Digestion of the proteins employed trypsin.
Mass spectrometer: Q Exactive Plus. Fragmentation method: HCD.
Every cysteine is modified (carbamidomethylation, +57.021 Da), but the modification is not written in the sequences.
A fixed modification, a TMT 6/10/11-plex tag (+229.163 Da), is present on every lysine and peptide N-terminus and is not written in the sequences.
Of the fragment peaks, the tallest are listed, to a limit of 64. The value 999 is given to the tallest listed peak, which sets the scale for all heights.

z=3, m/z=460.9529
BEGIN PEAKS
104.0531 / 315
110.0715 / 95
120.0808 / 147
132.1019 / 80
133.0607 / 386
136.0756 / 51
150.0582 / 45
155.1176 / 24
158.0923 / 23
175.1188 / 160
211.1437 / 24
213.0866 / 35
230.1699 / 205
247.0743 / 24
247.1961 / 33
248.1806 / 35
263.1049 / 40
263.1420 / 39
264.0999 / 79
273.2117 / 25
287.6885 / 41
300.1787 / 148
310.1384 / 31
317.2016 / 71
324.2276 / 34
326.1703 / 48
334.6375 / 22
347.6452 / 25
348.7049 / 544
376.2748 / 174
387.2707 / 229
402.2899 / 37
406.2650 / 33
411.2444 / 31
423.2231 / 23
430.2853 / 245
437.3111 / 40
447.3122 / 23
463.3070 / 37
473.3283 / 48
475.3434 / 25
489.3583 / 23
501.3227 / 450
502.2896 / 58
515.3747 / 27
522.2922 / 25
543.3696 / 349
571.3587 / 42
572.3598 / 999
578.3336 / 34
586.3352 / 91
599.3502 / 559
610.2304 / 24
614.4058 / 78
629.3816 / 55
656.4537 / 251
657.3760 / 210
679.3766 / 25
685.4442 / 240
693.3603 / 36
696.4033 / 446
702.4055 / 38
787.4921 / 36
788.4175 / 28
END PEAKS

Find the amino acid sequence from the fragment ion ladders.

The precursor ion (m/z 460.9529, charge 3+) has a neutral mass of 1379.837 Da.

We read the y series from the C-terminus, starting from water plus a proton (19.018):
y1 175.1188: +156.1010 = R
y3 387.2707: +212.1519 = a gap consistent with L/I + V
y5 599.3502: +212.0795 = a gap consistent with D + P
y6 696.4033: +97.0531 = P
What is left from the last y ion to MH+: 684.44 = a gap, left open

b ions: N-terminus first, starting mass one proton (1.007):
b1 317.2016: +316.1943 = S with the terminal +229.16
b2 430.2853: +113.0837 = L/I
b3 501.3227: +71.0374 = A
b4 572.3598: +71.0371 = A
b5 685.4442: +113.0844 = L/I

These steps get as far as SLAALP(212.0795 Da)(212.1519 Da)R, leaving the gaps open. Any L could be I.

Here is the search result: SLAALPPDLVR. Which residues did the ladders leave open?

The gap of 212.0795 is PD, calculated 212.080.
The gap of 212.1519 is LV, calculated 212.152.
The peptide's calculated mass is 1379.834 Da.

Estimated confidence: 99%
Ions assigned: 158.0923 y1-NH3; 175.1188 y1; 211.1437 internal LP; 213.0866 internal PD; 230.1699 cleaved tag; 300.1787 y5^2; 310.1384 internal PPD; 317.2016 b1; 326.1703 internal PDL; 348.7049 y6^2; 387.2707 y3; 402.2899 a2; 423.2231 internal LPPD; 430.2853 b2; 473.3283 a3; 501.3227 b3; 522.2922 internal PPDLV; 572.3598 b4; 599.3502 y5; 679.3766 y6-NH3; 685.4442 b5; 696.4033 y6